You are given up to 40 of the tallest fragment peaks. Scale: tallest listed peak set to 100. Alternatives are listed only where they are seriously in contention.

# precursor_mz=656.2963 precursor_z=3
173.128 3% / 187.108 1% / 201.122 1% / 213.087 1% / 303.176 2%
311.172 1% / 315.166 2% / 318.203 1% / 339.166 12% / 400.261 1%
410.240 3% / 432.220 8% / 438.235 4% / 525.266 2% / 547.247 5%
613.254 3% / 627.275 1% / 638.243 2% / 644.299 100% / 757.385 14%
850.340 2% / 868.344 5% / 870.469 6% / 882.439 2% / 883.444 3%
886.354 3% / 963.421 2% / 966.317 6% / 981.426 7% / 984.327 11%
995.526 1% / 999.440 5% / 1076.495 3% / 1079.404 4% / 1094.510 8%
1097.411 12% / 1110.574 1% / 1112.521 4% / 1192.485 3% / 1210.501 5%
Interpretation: GGGSS[+79.9663]QAETELLIPDEAGR - tentative; alternatively GGGS[+79.9663]SQAETELLIPDEAGR - doubtful
The doubt is over which residue is modified.
Fragment ions for the leading candidate:
213.09: int. PD
303.18: y3
432.22: y4
547.25: y5
627.28: y6-NH3
644.30: y6
757.39: y7
870.47: y8
886.35: b10-H3PO4
966.32: b10-H2O
984.33: b10
999.44: b11-H3PO4
1079.40: b11-H2O
1097.41: b11
1112.52: b12-H3PO4
1192.49: b12-H2O
1210.50: b12

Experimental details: Sample origin: Homo sapiens. Experimental condition: material: cell lysate immunoprecipitate; genotype: USP20-Flag overexpression; treatment: anti-Flag (USP20-Flag) pull-down. Cleavage enzyme: trypsin. Instrument | Orbitrap Exploris 480. Where isotope peaks gave a fragment's charge, it was converted to its singly charged m/z.